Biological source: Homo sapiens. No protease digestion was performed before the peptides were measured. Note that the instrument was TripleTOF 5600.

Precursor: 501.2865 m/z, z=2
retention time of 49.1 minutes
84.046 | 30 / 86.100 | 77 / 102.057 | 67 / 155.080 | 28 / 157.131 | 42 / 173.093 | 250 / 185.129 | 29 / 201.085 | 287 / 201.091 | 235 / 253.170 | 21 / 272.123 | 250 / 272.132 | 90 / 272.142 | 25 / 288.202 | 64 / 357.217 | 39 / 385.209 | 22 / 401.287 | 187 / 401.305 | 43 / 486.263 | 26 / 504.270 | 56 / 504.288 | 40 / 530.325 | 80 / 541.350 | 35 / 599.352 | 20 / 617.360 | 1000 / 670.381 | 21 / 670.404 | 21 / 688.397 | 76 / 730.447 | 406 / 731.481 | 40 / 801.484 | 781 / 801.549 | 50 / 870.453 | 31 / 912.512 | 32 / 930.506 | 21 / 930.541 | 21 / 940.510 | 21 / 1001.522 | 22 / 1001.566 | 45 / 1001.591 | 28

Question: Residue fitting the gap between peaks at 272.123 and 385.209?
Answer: The gap is 113.086, which matches leucine or isoleucine (L/I), residue mass 113.084.

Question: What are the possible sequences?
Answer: AEAISELRL (near certain, 99%)

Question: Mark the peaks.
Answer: 173.09 a_2, 185.13 int(AI), 201.09 b_2, 272.12 b_3, 288.20 y_2, 357.22 y_6-NH3²⁺, 385.21 b_4, 401.29 y_3, 486.26 int(SELR), 530.33 y_4, 599.35 y_5-H2O, 617.36 y_5, 730.45 y_6, 801.48 y_7, 870.45 b_8, 912.51 y_8-H2O, 930.54 y_8, 1001.57 p